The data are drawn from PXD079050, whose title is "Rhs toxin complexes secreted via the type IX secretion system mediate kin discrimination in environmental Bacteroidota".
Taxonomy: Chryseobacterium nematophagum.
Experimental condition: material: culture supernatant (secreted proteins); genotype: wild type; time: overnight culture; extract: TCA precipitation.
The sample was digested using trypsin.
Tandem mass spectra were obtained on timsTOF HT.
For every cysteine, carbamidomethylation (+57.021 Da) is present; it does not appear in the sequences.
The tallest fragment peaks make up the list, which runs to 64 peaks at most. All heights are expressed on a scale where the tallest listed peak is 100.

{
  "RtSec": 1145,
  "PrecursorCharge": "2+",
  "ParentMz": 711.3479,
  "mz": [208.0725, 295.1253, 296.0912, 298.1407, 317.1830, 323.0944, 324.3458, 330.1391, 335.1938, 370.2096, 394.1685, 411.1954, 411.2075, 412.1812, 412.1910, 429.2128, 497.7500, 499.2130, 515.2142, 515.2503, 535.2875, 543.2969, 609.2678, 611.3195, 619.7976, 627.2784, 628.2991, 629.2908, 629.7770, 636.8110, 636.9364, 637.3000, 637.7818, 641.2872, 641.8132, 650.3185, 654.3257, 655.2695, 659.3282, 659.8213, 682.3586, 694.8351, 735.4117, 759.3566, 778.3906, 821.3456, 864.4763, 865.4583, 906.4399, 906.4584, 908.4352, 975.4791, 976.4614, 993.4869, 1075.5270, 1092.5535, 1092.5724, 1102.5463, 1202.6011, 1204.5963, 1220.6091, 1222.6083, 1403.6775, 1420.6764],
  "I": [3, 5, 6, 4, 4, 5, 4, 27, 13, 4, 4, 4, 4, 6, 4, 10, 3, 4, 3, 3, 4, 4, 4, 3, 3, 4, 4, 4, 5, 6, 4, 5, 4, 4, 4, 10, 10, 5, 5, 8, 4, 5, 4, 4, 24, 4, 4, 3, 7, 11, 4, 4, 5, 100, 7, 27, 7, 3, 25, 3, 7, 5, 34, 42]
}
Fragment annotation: y3-H2O at 317.18, b3 at 330.14, y3 at 335.19, b4-H2O at 411.20, b4-NH3 at 412.18, b4 at 429.21, b5-NH3 at 499.21, b6-NH3 at 627.28, y12++ at 654.33, y7 at 778.39, y8 at 906.46, y9-H2O at 975.48, y9-NH3 at 976.46, y9 at 993.49, y10-NH3 at 1075.53, y10 at 1092.55, y11-H2O at 1202.60, y11 at 1220.61
Putative IDs:
  NSQVSQDNTLSTK: confident, 99%
Error: +1.3 ppm | Intensity explained: 52% | Bond coverage: 7 of 12